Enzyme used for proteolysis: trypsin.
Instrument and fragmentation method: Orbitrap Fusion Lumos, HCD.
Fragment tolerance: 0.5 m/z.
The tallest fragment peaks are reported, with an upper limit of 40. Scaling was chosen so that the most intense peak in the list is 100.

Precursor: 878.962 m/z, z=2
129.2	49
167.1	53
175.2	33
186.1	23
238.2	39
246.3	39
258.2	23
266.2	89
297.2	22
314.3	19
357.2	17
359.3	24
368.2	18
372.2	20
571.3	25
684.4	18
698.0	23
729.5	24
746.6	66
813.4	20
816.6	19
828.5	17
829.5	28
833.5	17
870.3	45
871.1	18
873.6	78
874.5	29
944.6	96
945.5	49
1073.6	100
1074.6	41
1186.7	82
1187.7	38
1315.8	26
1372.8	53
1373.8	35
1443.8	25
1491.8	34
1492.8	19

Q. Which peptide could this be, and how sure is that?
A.
- KANAGELEAGSGLAELAR - near certain, 99%

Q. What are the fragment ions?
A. y(1) 175.2, y(2) 246.3, b(3)-NH3 297.2, b(3) 314.3, a(4) 357.2, y(3) 359.3, b(4)-NH3 368.2, b(6) 571.3, b(7) 684.4, y(7) 729.5, b(8) 813.4, y(8) 816.6, prec-H2O++ 870.3, y(9) 873.6, y(9) M+1 874.5, y(10) 944.6, y(10) M+1 945.5, y(11) 1073.6, y(11) M+1 1074.6, y(12) 1186.7, y(12) M+1 1187.7, y(13) 1315.8, y(14) 1372.8, y(14) M+1 1373.8, y(15) 1443.8

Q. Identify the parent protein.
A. EF-hand domain-containing protein (A0A913XUA2), residues 110 to 127.

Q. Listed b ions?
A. b3, b6, b7 and b8.